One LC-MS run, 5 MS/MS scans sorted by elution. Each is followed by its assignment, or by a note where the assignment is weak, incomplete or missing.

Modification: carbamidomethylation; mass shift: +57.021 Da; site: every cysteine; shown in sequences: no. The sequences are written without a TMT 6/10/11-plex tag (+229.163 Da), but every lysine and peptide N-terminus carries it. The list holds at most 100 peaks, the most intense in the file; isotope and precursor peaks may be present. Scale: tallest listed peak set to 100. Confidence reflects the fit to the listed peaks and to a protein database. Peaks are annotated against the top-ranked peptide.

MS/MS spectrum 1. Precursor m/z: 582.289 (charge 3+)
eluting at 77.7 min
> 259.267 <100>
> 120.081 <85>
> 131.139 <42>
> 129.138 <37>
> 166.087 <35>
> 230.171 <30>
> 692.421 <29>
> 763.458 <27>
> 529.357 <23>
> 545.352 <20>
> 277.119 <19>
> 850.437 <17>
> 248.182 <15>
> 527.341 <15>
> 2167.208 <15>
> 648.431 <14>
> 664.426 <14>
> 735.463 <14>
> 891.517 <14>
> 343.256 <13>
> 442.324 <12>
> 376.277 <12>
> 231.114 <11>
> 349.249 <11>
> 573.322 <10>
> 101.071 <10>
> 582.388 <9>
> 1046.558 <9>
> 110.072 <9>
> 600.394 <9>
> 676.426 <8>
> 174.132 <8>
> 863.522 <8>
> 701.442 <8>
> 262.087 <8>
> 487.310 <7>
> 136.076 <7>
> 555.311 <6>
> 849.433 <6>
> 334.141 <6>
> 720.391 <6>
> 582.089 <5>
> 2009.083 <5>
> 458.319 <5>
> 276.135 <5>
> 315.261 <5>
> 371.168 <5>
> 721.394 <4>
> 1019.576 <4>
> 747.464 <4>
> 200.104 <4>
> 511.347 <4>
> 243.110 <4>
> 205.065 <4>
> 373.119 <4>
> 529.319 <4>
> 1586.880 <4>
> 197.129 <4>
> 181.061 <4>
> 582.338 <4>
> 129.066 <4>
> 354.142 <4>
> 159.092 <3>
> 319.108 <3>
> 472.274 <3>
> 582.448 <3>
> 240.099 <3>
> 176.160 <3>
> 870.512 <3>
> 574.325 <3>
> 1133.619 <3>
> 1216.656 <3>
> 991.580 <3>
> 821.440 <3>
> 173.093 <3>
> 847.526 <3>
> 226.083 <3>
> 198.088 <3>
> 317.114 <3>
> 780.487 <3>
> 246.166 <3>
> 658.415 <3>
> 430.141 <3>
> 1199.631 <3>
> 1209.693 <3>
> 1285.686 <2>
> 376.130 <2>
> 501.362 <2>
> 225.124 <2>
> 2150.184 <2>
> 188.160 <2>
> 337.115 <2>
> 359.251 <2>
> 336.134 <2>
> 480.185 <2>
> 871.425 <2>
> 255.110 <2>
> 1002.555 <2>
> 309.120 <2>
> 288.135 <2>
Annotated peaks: y1+ +F (166.087) | b1+ +L (343.256) | b2+ +V (442.324) | b3+ +S (529.357) | b4+ +F (676.426) | b5+ +A (747.464) | y2-H2O+ (276.135) | y2-NH3+ (277.119) | y3-NH3+ (334.141) | b3-H2O+ (511.347) | b4-H2O+ (658.415) | a1+ (315.261) | a3+ (501.362) | a4+ (648.431) | internal-GGQ (243.110) | internal-M(+15.99)GG (262.087) | internal-M(+15.99)GGG (319.108) | Imm-Q (101.071) | Imm-F (120.081) | tag ion (230.171) | reporter (129.138) | reporter (131.139)
Sequence: LVSFAQQ(+0.98)QM(+15.99)GGGQF at M+1
Confidence in the match: 0.35
Other candidates: LVSFAQQQ(+0.98)M(+15.99)GGGQF at M+1 (0.20); LVSFAQQ(+0.98)Q(+0.98)M(+15.99)GGGQF (0.10); LVSFAQ(+0.98)QQ(+0.98)M(+15.99)GGGQF (0.10)
Measured neutral mass: 1743.845 Da (M+1 peak)

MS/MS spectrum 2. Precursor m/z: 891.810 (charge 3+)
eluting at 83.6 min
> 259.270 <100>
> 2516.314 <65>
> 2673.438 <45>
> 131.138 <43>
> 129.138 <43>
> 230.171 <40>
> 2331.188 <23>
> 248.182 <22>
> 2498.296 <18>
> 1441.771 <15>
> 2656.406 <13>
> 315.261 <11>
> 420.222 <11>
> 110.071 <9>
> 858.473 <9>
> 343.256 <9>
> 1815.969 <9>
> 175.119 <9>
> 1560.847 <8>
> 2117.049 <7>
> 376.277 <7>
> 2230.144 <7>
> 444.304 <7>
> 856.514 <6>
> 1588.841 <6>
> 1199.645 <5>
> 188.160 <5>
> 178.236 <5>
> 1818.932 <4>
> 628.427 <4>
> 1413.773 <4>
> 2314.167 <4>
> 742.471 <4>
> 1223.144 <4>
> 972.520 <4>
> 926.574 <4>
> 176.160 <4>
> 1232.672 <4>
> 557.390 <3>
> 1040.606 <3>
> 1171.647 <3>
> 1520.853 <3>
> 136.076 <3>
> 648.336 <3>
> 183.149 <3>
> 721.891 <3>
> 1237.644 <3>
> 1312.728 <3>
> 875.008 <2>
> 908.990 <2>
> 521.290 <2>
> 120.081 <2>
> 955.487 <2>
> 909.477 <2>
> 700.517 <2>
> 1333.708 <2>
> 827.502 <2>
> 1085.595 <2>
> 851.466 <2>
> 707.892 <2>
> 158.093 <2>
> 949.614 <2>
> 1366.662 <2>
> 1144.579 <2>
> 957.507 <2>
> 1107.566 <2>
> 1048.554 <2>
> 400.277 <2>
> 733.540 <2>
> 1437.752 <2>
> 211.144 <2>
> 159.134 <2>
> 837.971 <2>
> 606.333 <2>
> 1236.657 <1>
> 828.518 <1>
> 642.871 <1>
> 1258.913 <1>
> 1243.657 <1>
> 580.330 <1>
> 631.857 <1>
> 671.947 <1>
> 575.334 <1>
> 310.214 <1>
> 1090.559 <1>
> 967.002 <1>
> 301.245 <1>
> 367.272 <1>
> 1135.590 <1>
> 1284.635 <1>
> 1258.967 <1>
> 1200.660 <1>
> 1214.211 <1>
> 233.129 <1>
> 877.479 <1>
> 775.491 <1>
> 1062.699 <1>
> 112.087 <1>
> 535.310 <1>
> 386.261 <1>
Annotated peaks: y1+ +R (175.119) | y4+ +GST (420.222) | y6+ +VE (648.336) | y8+ +PI (858.473) | y9+ +N (972.520) | y10+ +I (1085.595) | y11+ +F (1232.672) | y19+ (2117.049) | y20+ +L (2230.144) | y21+ +T (2331.188) | b1+ +I (343.256) | b2+ +T (444.304) | b3+ +L (557.390) | b4+ +A (628.427) | b5+ +N (742.471) | b6+ +N (856.514) | b8+ +PS (1040.606) | b11+ +HLE(+21.98) (1441.771) | b12+ +F (1588.841) | b13++ +I (851.466) | b14+ +N (1815.969) | b20++ (1199.645) | y1-NH3+ (158.093) | y9-NH3+ (955.487) | y12-NH3+ (1366.662) | y21-NH3+ (2314.167) | b9-H2O++ (580.330) | a1+ (315.261) | a6+ (828.518) | a11+ (1413.773) | a12+ (1560.847) | p+ (2673.438) | internal-PIV (310.214) | Imm-H (110.071) | Imm-R-NH3 (112.087) | Imm-F (120.081) | tag ion (230.171) | reporter (129.138) | reporter (131.138)
Sequence: ITLANNPSHLEFINPIVEGSTR + a sodium ion in place of a proton (+21.982 Da) (site open)
Confidence in the match: 0.90
Measured neutral mass: 2672.408 Da

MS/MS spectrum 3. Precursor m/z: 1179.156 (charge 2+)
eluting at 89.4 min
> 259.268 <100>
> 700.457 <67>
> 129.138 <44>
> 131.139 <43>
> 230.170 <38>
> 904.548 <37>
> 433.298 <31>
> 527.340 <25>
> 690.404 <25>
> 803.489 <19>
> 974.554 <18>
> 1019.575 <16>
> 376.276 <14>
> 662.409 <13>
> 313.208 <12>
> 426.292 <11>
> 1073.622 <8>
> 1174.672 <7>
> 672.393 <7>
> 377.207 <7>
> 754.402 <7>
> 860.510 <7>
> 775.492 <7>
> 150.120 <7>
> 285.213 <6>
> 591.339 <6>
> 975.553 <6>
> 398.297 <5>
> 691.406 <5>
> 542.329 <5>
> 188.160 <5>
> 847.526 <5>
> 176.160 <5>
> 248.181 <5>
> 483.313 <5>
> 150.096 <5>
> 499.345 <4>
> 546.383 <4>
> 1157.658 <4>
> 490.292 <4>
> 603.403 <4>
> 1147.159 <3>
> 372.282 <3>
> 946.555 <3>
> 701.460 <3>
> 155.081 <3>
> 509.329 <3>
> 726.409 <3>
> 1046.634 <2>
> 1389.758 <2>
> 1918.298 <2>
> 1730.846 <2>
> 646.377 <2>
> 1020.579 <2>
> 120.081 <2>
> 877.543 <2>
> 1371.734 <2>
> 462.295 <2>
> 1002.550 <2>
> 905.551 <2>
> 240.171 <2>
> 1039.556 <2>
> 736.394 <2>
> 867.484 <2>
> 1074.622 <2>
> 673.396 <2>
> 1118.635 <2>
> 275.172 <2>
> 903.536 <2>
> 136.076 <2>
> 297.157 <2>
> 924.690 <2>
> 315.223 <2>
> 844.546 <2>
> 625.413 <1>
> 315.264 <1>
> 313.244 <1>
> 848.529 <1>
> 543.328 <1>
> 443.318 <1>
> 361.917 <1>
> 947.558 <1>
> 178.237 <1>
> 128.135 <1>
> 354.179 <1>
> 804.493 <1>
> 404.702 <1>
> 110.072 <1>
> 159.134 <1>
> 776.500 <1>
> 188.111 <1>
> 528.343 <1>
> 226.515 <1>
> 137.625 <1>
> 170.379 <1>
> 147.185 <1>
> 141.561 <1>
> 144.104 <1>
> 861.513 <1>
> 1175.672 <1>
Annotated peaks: y1+ +K (376.276) | y2+ +G (433.298) | y3+ +I (546.383) | y4+ +G (603.403) | y5+ +P (700.457) | y6+ +F (847.526) | y7+ +G (904.548) | y8+ +N(+0.98) (1019.575) | y9+ +V (1118.635) | b1+ +M(+15.99) (377.207) | b2+ +L (490.292) | b3+ +T (591.339) | b4+ +Y (754.402) | b5+ +I (867.484) | y8-NH3+ (1002.550) | b2-CH4SO+ (426.292) | b3-CH4SO+ (527.340) | b4-CH4SO+ (690.404) | b4-H2O+ (736.394) | b5-CH4SO+ (803.489) | b6-CH4SO+ (860.510) | b7-CH4SO+ (974.554) | b8-CH4SO+ (1073.622) | b9-CH4SO+ (1174.672) | a2+ (462.295) | a4+ (726.409) | Imm-F (120.081) | Imm-Y (136.076) | tag ion (230.170) | reporter (128.135) | reporter (129.138) | reporter (131.139) | b3-CH4SO+ 13C (528.343) | b4-CH4SO+ 13C (691.406) | y5+ 13C (701.460) | b5-CH4SO+ 13C (804.493) | y6+ 13C (848.529) | b6-CH4SO+ 13C (861.513) | y7+ 13C (905.551) | b7-CH4SO+ 13C (975.553) | y8+ 13C (1020.579) | b8-CH4SO+ 13C (1074.622) | b9-CH4SO+ 13C (1175.672)
Sequence: M(+15.99)LTYIGNVTVN(+0.98)GFPGIGK at M+1
Confidence in the match: 0.90
Molecular formula: C102[13C]8H176N22[15N]2O30S; Measured neutral mass: 2356.297 Da (M+1 peak)

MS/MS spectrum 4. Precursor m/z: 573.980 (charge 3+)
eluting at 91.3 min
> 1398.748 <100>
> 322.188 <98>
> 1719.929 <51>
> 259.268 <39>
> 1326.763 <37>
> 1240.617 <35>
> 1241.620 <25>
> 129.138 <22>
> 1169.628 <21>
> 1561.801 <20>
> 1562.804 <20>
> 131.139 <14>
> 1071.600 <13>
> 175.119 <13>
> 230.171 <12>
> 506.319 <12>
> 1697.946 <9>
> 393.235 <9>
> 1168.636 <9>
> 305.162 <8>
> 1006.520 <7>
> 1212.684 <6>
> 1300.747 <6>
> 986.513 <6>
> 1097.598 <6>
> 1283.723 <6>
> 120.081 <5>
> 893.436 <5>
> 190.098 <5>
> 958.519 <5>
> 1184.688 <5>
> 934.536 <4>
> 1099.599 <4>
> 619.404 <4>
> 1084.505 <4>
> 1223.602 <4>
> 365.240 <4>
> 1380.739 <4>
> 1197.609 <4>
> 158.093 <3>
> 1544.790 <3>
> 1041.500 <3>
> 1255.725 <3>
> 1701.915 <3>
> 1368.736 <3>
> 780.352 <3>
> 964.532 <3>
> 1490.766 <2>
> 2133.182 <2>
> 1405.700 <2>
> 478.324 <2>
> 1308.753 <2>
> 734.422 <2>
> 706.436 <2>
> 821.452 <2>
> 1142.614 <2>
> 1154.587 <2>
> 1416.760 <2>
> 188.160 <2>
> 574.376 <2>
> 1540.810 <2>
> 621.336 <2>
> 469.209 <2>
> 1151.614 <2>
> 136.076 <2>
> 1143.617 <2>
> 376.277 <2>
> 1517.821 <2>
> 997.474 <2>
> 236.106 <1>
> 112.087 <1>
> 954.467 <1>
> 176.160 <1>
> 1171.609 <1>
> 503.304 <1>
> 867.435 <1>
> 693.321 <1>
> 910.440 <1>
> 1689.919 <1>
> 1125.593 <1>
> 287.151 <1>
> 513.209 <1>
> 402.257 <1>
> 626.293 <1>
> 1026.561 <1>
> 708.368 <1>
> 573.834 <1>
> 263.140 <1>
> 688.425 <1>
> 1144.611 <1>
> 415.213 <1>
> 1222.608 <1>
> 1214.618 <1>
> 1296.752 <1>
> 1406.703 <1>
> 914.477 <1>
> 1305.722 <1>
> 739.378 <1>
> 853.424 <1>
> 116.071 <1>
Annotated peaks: nothing assigned
Sequence: no confident match
Measured neutral mass: 1718.918 Da

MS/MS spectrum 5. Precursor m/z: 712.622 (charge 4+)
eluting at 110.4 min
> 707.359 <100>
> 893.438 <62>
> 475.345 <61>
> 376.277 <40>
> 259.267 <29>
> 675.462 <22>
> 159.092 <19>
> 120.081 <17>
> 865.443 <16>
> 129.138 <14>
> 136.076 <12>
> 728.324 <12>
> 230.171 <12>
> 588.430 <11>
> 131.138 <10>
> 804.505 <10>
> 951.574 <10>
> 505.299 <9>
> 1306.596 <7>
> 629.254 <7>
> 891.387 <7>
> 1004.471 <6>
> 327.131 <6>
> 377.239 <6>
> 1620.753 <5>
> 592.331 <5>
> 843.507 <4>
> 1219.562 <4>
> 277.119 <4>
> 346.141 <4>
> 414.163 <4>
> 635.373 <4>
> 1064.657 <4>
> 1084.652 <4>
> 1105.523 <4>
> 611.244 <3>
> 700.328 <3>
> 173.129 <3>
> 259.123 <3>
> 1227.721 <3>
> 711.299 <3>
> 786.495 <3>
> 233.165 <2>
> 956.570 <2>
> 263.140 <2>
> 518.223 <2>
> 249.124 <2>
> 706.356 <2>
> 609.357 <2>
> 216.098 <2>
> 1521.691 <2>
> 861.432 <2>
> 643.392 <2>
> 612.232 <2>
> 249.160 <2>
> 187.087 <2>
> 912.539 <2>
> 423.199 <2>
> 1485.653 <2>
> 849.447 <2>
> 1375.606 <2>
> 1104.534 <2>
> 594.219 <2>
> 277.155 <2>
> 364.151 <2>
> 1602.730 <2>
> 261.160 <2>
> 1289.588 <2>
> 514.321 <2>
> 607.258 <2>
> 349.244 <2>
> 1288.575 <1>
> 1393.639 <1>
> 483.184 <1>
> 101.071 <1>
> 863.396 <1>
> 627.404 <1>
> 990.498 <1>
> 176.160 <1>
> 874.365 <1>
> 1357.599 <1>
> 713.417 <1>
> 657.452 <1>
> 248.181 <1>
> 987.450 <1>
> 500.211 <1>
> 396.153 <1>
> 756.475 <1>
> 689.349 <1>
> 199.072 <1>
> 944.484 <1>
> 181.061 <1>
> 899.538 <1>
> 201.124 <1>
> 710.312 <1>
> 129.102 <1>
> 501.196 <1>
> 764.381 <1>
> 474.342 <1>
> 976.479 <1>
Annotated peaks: y1+ +K (376.277) | y2+ +V (475.345) | y3+ +L (588.430) | y4+ +S (675.462) | y5+ +E (804.505) | y6+ +F (951.574) | y7+ +L (1064.657) | y8+ +Y (1227.721) | b1+ +F (377.239) | b2+ +Q (505.299) | b3+ +S (592.331) | b4+ +D (707.359) | b5+ +W (893.438) | b6+ +P (990.498) | b7+ +N (1104.534) | b8+ +N(+0.98) (1219.562) | b9+ +S (1306.596) | b10+ +S (1393.639) | b11+ +Q (1521.691) | b12+ +V (1620.753) | y4-H2O+ (657.452) | y5-H2O+ (786.495) | b4-H2O+ (689.349) | b9-H2O+ (1288.575) | b10-H2O+ (1375.606) | b12-H2O+ (1602.730) | a1+ (349.244) | a5+ (865.443) | internal-SL-CO (173.129) | internal-SL (201.124) | internal-QS (216.098) | internal-LF-CO (233.165) | internal-FE-CO (249.124) | internal-YL-CO (249.160) | internal-LF (261.160) | internal-VY (263.140) | internal-FE (277.119) | internal-YL (277.155) | internal-PNN(+0.98) (327.131) | internal-FES-H2O (346.141) | internal-FES (364.151) | internal-PNN(+0.98)S (414.163) | internal-PNN(+0.98)SS (501.196) | internal-PNN(+0.98)SSQ (629.254) | Imm-Q (101.071) | Imm-F (120.081) | Imm-Y (136.076) | Imm-W (159.092) | tag ion (230.171) | reporter (129.138) | reporter (131.138) | b9-H2O+ 13C (1289.588)
Sequence: FQSDWPNN(+0.98)SSQVYLFESLVK
Confidence in the match: 0.60
Other candidates: FQSDWPN(+0.98)NSSQVYLFESLVK (0.35)
Same sequence; the site is what is uncertain.
Measured neutral mass: 2846.459 Da

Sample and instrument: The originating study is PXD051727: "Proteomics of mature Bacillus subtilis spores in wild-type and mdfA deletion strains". The biological source of the sample is Bacillus subtilis PY79. Recorded for this sample: strain: PY79; material: mature spores; extract: high pH reversed-phase peptide fraction; fraction: 6. The digest was prepared with trypsin. Analysis was carried out on Orbitrap Fusion.